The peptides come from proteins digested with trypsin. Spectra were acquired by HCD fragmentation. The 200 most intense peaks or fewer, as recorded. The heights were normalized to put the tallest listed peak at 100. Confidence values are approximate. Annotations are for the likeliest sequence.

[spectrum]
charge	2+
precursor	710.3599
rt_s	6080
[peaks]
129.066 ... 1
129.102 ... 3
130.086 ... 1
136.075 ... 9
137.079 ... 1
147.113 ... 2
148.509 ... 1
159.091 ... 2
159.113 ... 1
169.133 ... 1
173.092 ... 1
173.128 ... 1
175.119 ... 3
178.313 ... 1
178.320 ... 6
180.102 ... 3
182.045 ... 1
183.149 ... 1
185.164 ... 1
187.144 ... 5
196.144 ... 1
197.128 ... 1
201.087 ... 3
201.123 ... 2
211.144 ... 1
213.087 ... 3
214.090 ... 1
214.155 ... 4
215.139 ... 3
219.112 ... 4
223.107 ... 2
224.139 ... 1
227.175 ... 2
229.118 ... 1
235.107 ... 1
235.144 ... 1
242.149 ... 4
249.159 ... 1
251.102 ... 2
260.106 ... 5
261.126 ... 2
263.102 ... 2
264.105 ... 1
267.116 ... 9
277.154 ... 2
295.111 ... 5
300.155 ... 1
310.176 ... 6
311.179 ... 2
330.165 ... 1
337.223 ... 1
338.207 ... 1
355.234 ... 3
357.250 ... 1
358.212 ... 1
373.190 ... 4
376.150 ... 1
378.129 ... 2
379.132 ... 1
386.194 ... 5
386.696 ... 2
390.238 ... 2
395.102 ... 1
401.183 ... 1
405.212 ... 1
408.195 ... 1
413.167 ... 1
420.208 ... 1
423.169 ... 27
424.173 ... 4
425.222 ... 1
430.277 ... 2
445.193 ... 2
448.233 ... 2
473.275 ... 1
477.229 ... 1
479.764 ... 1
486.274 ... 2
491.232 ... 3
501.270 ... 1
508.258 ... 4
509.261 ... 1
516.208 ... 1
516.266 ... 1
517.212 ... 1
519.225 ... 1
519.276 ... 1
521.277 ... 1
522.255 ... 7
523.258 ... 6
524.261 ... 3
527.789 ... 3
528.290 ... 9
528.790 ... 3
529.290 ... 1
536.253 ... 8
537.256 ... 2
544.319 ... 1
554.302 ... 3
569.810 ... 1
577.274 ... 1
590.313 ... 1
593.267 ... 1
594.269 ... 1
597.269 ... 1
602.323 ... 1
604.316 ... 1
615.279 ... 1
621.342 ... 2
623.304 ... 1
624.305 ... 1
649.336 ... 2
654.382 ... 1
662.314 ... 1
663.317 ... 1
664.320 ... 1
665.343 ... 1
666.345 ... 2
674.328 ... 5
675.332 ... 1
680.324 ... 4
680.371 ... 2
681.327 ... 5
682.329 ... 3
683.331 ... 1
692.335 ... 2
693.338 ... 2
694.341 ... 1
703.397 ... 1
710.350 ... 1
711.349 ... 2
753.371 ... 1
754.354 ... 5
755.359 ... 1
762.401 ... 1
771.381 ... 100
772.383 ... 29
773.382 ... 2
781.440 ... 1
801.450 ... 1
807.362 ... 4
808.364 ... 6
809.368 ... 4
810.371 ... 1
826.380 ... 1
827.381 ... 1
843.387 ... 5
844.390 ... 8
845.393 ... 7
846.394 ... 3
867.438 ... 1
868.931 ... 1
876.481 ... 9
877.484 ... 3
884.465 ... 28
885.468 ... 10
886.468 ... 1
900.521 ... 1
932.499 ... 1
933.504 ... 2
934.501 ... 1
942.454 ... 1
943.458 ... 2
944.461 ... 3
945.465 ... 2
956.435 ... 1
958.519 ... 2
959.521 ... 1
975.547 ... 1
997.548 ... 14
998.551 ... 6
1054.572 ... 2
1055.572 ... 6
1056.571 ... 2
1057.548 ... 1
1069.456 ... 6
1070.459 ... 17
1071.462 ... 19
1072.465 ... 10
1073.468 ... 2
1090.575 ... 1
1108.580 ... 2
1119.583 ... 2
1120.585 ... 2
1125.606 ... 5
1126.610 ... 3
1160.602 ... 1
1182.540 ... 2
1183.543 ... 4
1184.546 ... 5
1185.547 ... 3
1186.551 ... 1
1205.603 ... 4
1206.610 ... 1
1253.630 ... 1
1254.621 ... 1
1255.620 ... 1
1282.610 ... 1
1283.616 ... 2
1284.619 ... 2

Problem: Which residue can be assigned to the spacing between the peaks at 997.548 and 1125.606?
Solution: Subtraction gives 128.058, which matches the residue mass of glutamine (Q) (128.059).

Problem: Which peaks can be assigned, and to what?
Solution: y1 175.119, y3 448.233, y4 577.274, y5 674.328, y6 771.381, y6(2+) 386.194, y7 884.465, y8 997.548, y9 1125.606, b2 295.111, b3 423.169, b4 536.253, b5 649.336, y6-18 753.371, y6-17 754.354, y7-17 867.438, y9-17 1108.580, y9-18(2+) 554.302, b4-17 519.225, a2 267.116, a4 508.258, a5 621.342, int LP-28 183.149, int LP 211.144, int QI-28 214.155, int IL 227.175, int QI 242.149, int MQ 260.106, int QIL 355.234, int MQI 373.190, int MQIL 486.274, int PPELC[Carbamidomethyl] 597.269, immonium Y 136.075, immonium Y M+1 137.079, y6(2+) M+1 386.696, b3 M+1 424.173, a4 M+1 509.261, b4 M+1 537.256, y5 M+1 675.332, y6-17 M+1 755.359, y6 M+1 772.383, y6 M+2 773.382, y7 M+1 885.468, y7 M+2 886.468, y8 M+1 998.551, y9 M+1 1126.610

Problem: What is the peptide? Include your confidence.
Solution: YMQILPPELC[Carbamidomethyl]R (very strong, 99%)

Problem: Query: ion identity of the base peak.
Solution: m/z 771.381: y6, the last 6 residues (PPELCR), charge 1+.